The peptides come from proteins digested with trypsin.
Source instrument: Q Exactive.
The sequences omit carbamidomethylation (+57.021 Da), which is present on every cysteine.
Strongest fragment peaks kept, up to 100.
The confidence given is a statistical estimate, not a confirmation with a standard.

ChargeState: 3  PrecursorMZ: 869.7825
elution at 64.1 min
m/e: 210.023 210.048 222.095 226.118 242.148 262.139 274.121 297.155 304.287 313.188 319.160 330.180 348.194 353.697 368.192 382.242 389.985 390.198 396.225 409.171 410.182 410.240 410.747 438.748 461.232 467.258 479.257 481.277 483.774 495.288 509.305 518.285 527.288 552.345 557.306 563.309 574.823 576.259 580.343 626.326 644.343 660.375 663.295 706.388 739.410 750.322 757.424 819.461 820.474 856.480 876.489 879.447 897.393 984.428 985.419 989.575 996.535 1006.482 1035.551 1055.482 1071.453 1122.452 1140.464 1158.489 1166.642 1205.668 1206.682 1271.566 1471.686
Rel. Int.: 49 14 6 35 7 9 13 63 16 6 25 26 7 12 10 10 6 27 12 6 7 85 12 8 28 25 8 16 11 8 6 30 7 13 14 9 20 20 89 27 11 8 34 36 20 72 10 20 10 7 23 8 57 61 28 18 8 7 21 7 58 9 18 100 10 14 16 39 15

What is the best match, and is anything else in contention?
VAPQALPAQLFSLLSSSFSSDAAGDK
Confidence: 99%
Also possible: none found

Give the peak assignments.
226.118 -> internal PQ | 242.148 -> internal QL | 262.139 -> y2 | 297.155 -> internal APQ | 313.188 -> internal QAL | 319.160 -> y3 | 368.192 -> internal APQA | 390.198 -> y4 | 396.225 -> b4 | 409.171 -> internal SSSF | 410.240 -> internal PQAL | 461.232 -> y5 | 467.258 -> b5 | 552.345 -> a6 | 557.306 -> internal PAQLF | 563.309 -> b6-NH3 | 576.259 -> y6 | 580.343 -> b6 | 660.375 -> b7-NH3 | 663.295 -> y7 | 750.322 -> y8 | 876.489 -> b9 | 897.393 -> y9 | 984.428 -> y10 | 989.575 -> b10 | 1071.453 -> y11 | 1140.464 -> y12-H2O | 1158.489 -> y12 | 1205.668 -> b12-H2O | 1206.682 -> b12-H2O isotope | 1271.566 -> y13 | 1471.686 -> y15

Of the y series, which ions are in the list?
y2, y3, y4, y5, y6, y7, y8, y9, y10, y11, y12, y13 and y15.

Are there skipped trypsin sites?
No site was missed.

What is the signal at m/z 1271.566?
The peak at m/z 1271.566 is the ion y13, which here means the last 13 residues (LSSSFSSDAAGDK), charge 1+.